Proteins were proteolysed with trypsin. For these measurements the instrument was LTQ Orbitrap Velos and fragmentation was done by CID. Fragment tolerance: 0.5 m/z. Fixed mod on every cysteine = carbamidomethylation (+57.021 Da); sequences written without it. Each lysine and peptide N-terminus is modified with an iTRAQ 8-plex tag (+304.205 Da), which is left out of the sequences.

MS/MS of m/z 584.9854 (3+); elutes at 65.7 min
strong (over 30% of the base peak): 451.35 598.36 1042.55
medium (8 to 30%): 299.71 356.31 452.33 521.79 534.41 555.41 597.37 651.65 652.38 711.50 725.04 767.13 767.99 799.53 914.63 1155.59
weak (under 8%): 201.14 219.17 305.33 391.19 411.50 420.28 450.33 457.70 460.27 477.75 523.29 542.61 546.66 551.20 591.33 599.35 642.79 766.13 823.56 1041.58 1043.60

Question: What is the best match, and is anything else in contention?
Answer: FAEFDQIM(ox)K 0.99

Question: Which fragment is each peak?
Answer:
m/z 598.36: y_2
m/z 1042.55: b_6
m/z 451.35: y_1
m/z 652.38: b_3
m/z 651.65: y_8++
m/z 521.79: b_6++
m/z 711.50: y_3
m/z 356.31: y_3++
m/z 799.53: b_4
m/z 299.71: y_2++
m/z 914.63: b_5
m/z 1155.59: b_7
m/z 523.29: b_2
m/z 599.35: y_2 iso1
m/z 457.70: b_5++
m/z 1043.60: b_6 iso1
m/z 391.19: b_4-H2O++
m/z 551.20: y_6++
m/z 420.28: y_4++
m/z 477.75: y_5++

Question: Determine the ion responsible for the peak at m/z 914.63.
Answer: The peak at m/z 914.63 is the ion b_5, which here means the first 5 residues (FAEFD), charge 1+.